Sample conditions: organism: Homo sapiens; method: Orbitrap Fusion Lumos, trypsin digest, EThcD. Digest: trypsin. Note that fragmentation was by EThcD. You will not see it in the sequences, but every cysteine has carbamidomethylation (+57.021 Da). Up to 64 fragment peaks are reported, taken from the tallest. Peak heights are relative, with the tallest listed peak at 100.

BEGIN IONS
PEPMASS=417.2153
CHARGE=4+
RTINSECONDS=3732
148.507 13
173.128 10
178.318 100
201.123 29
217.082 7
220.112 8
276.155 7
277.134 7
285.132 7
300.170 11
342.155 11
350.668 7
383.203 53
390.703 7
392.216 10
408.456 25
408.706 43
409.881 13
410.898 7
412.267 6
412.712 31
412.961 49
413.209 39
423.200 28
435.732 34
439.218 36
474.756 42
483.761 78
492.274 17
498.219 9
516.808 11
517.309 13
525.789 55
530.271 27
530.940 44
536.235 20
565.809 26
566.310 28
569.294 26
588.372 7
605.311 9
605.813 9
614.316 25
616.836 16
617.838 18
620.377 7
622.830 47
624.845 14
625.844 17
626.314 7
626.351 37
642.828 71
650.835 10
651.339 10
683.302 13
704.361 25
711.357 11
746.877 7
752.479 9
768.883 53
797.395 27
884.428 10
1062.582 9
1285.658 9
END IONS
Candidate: EVHFRPSLFNYEK (99%)
Modified residues: none
Formula: C78H112N20O21
Calculated mass: 1664.8311 Da
Backbone bonds with an ion: 10 of 12
Residues whose order the peaks leave open: E1-V2, R5-P6
Matched peaks: 201.123 a2, 220.112 y3²⁺, 276.155 y2, 277.134 y4²⁺, 285.132 HF internal, 342.155 y5-NH3²⁺, 350.668 y5²⁺, 383.203 c3, 392.216 c6²⁺, 409.881 b10³⁺, 412.712 parent-H2O⁴⁺, 412.961 parent-NH3⁴⁺, 413.209 parent-NH3⁴⁺ isotope, 423.200 z3, 435.732 c7²⁺, 439.218 y3, 474.756 b8-H2O²⁺, 483.761 b8²⁺, 492.274 c8²⁺, 530.271 c4, 536.235 y4-NH3, 565.809 c9²⁺, 566.310 c9²⁺ isotope, 569.294 z9²⁺, 605.311 b10-H2O²⁺, 605.813 b10-H2O²⁺ isotope, 614.316 b10²⁺, 622.830 c10²⁺, 642.828 z10²⁺, 650.835 y10²⁺, 651.339 b5-H2O, 683.302 y5-NH3, 704.361 c11²⁺, 711.357 z11²⁺, 768.883 c12²⁺, 797.395 z6, 884.428 z7, 1285.658 z10+H